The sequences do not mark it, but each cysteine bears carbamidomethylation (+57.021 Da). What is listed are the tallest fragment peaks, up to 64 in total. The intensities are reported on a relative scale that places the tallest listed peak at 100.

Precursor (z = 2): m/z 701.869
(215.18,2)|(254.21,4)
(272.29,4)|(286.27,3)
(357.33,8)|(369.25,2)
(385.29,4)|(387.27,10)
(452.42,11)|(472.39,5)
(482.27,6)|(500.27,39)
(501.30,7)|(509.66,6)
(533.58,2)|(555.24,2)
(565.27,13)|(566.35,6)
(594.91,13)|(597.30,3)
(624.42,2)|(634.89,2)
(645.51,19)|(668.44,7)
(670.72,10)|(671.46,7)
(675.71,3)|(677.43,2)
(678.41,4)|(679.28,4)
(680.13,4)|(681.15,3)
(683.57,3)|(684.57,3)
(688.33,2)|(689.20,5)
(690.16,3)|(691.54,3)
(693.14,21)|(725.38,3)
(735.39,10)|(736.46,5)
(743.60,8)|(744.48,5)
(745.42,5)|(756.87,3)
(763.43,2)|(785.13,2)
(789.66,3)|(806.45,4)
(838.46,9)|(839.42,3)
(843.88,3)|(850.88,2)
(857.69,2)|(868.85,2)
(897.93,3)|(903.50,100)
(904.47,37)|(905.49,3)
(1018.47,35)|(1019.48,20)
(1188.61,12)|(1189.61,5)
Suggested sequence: ITGLDPAGLNFER
How sure: 0.99
Modified residues: none
Neutral mass: 1401.723 Da
Interpreted peaks: y4+ (565.27) | y5+ (678.41) | y6+ (735.39) | y7+ (806.45) | y8+ (903.50) | y8++ (452.42) | y9+ (1018.47) | y11+ (1188.61) | y11++ (594.91) | y12++ (645.51) | b2+ (215.18) | b3+ (272.29) | b4+ (385.29) | b5+ (500.27) | b6+ (597.30) | b7+ (668.44) | b8+ (725.38) | b9+ (838.46) | b3-H2O+ (254.21) | b5-H2O+ (482.27) | a4+ (357.33) | precursor-H2O++ (693.14) | b5+ 13C (501.30) | y6+ 13C (736.46) | b9+ 13C (839.42) | y8+ 13C (904.47) | y9+ 13C (1019.48) | y11+ 13C (1189.61)

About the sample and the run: Sample organism: Magallana gigas. The sample: material: gill mitochondria; extract: phosphoprotein-enriched mitochondrial proteins. Digested with trypsin. The fragment scans are low resolution (about ±0.5 m/z).